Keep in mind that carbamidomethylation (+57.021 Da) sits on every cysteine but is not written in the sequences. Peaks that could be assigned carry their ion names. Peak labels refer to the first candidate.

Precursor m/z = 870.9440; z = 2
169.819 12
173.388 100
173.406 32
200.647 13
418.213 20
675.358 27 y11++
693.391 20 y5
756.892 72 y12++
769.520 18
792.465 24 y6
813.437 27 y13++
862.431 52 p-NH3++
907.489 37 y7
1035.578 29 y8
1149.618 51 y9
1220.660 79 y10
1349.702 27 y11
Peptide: DLYEANKDVYELLR
Certainty: 0.99
Modifications: none
Formula: C78H121N19O26
Calculated mass: 1739.8730 Da
Error: +0.2 ppm
Bonds covered: 9 of 13
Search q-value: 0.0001
Source protein: Type I restriction enzyme endonuclease subunit (hsdR, A0A0D8FU28)
Position in protein: 77-90
Protein's organism: Ferrimicrobium acidiphilum
Neutral mass: 1739.873 Da
Residues the ladder does not order: Y10-R14

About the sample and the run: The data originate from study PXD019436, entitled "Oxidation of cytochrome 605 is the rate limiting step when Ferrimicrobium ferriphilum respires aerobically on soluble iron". The sample material stems from Ferrimicrobium acidiphilum DSM 19497. Sample details: run type: fraction series; strain: DSM 19497; material: cells; fraction: basic reverse phase fraction 09. Enzymatic digestion was performed using trypsin. The mass spectrometer used was Orbitrap Fusion, with HCD as the fragmentation method.